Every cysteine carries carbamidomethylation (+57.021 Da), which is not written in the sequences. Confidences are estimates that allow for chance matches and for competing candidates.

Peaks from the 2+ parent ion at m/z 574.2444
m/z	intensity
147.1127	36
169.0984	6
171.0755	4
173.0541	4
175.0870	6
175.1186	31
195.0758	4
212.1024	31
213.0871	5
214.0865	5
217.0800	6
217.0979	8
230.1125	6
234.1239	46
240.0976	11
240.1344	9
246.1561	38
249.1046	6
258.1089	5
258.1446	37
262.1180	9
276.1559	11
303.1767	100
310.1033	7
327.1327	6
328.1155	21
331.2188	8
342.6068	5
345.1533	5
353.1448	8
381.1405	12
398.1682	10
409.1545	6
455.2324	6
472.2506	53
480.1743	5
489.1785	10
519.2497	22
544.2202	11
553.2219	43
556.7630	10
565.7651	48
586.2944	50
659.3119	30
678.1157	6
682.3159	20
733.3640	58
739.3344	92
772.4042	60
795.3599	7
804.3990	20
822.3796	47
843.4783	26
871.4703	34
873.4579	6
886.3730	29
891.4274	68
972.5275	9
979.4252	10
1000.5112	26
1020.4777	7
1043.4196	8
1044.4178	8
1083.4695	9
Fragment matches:
ion	m/z
y1	175.1186
y2	303.1767
y4	519.2497
y5	682.3159
y6	739.3344
y7	886.3730
b2	262.1180
b3	409.1545
b3-CH4SO	345.1533
a2	234.1239
Call: NFM(ox)GYTDQR
Assignment confidence: 99%
Could also be: none close
Modified residues: oxidation on M3; Backbone bonds with an ion: 6 of 8; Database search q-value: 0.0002; Order taken from the database: N1-F2, T6-D7
Probably mixed in: QESAFNPEAR [z=2] - y2 246.1561, b2 258.1089, y4 472.2506, y5 586.2944, y6 733.3640, y7 804.3990, y8 891.4274, y9 1020.4777

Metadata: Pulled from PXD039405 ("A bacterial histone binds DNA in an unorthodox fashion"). Experimental condition: organism: Bdellovibrio bacteriovorus; material: cells; extract: whole cell extract; method: Q Exactive, HCD, 120 min gradient. The digestion used trypsin. The experiment used HCD for fragmentation.